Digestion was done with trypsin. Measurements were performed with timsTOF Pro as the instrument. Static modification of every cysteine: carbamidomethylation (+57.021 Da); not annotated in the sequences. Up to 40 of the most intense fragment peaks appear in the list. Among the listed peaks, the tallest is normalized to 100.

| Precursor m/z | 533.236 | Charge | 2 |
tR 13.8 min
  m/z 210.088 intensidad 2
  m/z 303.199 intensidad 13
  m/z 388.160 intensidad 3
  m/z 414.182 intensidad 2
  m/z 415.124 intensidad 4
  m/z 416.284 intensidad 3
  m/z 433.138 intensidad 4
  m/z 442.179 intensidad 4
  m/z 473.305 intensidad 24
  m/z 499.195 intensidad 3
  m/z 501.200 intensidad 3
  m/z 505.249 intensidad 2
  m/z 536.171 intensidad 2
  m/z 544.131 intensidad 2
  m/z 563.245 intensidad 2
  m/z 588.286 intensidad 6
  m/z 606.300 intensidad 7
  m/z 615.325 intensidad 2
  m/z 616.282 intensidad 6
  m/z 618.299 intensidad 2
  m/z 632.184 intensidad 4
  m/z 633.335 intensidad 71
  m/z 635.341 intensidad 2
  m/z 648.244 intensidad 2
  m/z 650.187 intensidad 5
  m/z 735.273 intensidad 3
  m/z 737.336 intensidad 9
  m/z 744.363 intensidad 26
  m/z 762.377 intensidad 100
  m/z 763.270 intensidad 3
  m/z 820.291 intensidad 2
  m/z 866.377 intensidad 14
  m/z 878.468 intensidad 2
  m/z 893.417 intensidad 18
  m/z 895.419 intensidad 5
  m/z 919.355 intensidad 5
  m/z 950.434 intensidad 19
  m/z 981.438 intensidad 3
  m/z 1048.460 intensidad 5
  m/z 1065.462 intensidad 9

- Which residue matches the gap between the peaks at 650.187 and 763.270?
  The distance between the peaks is 113.083, which fits the residue mass of leucine or isoleucine (L/I), 113.084.

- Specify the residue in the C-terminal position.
  Residue: lysine (K).

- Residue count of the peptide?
  10 residues in total.

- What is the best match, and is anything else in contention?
  * N(deam)GMECGIGVK, secure

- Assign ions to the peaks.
  303.199 (y3); 388.160 (CGIG internal); 415.124 (b4-H2O); 416.284 (y4); 433.138 (b4); 473.305 (y5); 633.335 (y6); 650.187 (b6); 735.273 (a7); 744.363 (y7-H2O); 762.377 (y7); 763.270 (b7); 820.291 (b8); 893.417 (y8); 919.355 (b9); 950.434 (y9); 1065.462 (precursor)

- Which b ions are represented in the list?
  b4, b6, b7, b8 and b9.

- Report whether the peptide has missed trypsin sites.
  It has none.

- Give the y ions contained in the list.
  y3, y4, y5, y6, y7, y8 and y9.

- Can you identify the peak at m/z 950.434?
  Peak m/z 950.434 -> y9: the last 9 residues (GMECGIGVK), charge 1+.